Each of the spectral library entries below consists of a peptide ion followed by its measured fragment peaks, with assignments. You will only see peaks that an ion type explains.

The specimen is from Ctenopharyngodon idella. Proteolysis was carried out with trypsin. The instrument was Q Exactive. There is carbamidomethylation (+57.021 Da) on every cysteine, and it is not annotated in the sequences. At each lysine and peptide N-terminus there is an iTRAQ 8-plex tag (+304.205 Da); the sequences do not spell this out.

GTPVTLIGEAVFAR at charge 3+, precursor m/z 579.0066
    pk 158.092 10 (y1-17)
    pk 175.119 55 (y1)
    pk 246.157 10 (y2)
    pk 305.209 13 (cleaved tag)
    pk 362.232 27 (b1)
    pk 445.269 31 (b2-18)
    pk 463.279 66 (b2)
    pk 492.295 14 (y4)
    pk 563.327 38 (y5)
    pk 631.402 16 (a4)
    pk 659.398 33 (b4)
    pk 731.378 14 (y7-18)
    pk 742.433 32 (b5-18)
    pk 749.390 100 (y7)
    pk 760.445 32 (b5)
    pk 844.457 30 (y8-18)
    pk 862.476 31 (y8)
    pk 873.533 21 (b6)
Certainty: 99%

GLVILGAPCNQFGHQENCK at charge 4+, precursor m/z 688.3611
    pk 101.071 5 (imm. Q)
    pk 110.072 9 (imm. H)
    pk 143.117 3 (internal-LG-28)
    pk 171.112 6 (internal-LG)
    pk 195.087 2 (internal-GH)
    pk 230.096 9 (internal-PC-28)
    pk 258.090 11 (internal-PC)
    pk 284.198 5 (internal-ILG)
    pk 305.210 6 (cleaved tag)
    pk 362.229 16 (b1)
    pk 372.134 4 (internal-PCN)
    pk 403.140 3 (internal-CNQ)
    pk 447.317 12 (a2)
    pk 451.315 11 (y1)
    pk 475.313 48 (b2)
    pk 546.387 9 (a3)
    pk 574.381 100 (b3)
    pk 608.279 5 (y12^3)
    pk 611.347 5 (y2)
    pk 725.388 7 (y3)
    pk 800.555 8 (b5)
    pk 854.432 8 (y4)
    pk 857.570 12 (b6)
    pk 863.385 4 (y11^2)
    pk 903.405 4 (y12-17^2)
    pk 911.914 15 (y12^2)
    pk 928.615 3 (b7)
    pk 975.948 3 (y14^2)
    pk 976.444 5 (y14^2+i)
    pk 982.487 7 (y5)
    pk 1119.541 4 (y6)
    pk 1176.568 7 (y7)
Certainty: 99%

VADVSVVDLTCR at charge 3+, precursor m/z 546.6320
    pk 112.087 4 (imm. R-17)
    pk 158.092 5 (y1-17)
    pk 159.114 15 (internal-VS-28)
    pk 169.098 3 (internal-VS-18)
    pk 175.119 37 (y1)
    pk 187.073 4 (internal-AD)
    pk 187.108 17 (internal-VS)
    pk 262.087 3 (internal-TC)
    pk 305.211 16 (cleaved tag)
    pk 314.171 3 (internal-VVD)
    pk 318.122 18 (y2-17)
    pk 335.150 9 (y2)
    pk 376.285 4 (a1)
    pk 404.279 51 (b1)
    pk 419.171 12 (y3-17)
    pk 436.198 22 (y3)
    pk 475.317 25 (b2)
    pk 549.281 51 (y4)
    pk 590.343 100 (b3)
    pk 661.413 3 (a4)
    pk 664.308 74 (y5)
    pk 689.414 23 (b4)
    pk 758.432 48 (b5-18)
    pk 763.376 53 (y6)
    pk 776.443 23 (b5)
    pk 857.501 8 (b6-18)
    pk 862.443 8 (y7)
    pk 875.516 4 (b6)
    pk 949.470 11 (y8)
Certainty: 99%